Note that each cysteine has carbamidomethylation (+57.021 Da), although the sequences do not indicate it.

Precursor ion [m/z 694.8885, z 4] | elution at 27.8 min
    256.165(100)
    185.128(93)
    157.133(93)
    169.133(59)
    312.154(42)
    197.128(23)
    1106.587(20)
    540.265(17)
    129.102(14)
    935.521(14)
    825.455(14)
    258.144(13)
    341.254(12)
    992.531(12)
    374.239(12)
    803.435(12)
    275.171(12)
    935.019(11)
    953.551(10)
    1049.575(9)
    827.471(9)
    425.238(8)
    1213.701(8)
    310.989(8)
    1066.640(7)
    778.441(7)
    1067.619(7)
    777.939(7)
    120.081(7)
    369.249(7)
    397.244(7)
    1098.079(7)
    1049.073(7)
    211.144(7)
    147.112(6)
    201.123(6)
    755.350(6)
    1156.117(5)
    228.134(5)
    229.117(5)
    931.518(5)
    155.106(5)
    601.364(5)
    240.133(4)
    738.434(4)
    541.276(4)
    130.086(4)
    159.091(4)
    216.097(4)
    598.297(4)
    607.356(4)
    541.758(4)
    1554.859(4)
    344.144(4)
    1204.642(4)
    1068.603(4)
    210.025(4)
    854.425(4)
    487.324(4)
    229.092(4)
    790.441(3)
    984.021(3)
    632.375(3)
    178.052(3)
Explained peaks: 256.165 [b3+], 185.128 [b2+], 157.133 [a2+], 169.133 [PV-CO internal], 312.154 [PVD internal], 197.128 [PV internal], 1106.587 [y19++], 540.265 [PVDLD internal], 129.102 [y1-H2O+], 935.521 [y16++ isotope], 825.455 [y7+], 258.144 [y2-NH3+], 341.254 [a4+], 992.531 [y17++], 374.239 [y3+], 803.435 [y21+++], 275.171 [y2+], 935.019 [y16++], 953.551 [y8+], 1049.575 [y18++ isotope], 827.471 [y14++], 425.238 [IPVD internal], 1213.701 [y10+], 1066.640 [y9+], 778.441 [y13++ isotope], 777.939 [y13++], 120.081 [immonium F], 369.249 [b4+], 1098.079 [y19-NH3++], 1049.073 [y18++], 211.144 [IP internal], 147.112 [y1+], 201.123 [DL-CO internal], 1156.117 [y20++], 228.134 [QV internal], 229.117 [DL internal], 601.364 [y5+], 130.086 [y1-NH3+], 216.097 [SQ internal], 607.356 [y10++], 1554.859 [y13+], 344.144 [DLD internal], 1204.642 [y21++], 487.324 [y4+], 229.092 [NN internal], 984.021 [y17-NH3++]
Suggested sequence: AIAIPVDLDSQVNNLFLKSHNIVQK (confident, 99%)
PTMs: none
Theoretical neutral mass: 2775.5283 Da
Precursor error: -1.2 ppm
Explained intensity: 90%
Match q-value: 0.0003
Protein: Inositol 1,4,5-trisphosphate-gated calcium channel ITPR1 (Itpr1, P11881)
Protein's organism: Mus musculus
Measured neutral mass: 2775.525 Da

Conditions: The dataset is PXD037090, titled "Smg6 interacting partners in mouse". The sample was sourced from Mus musculus. Sample details: material: testis lysate; treatment: immunoprecipitation with anti-SMG7. Protease used: trypsin. Setup: LTQ Orbitrap Elite, HCD.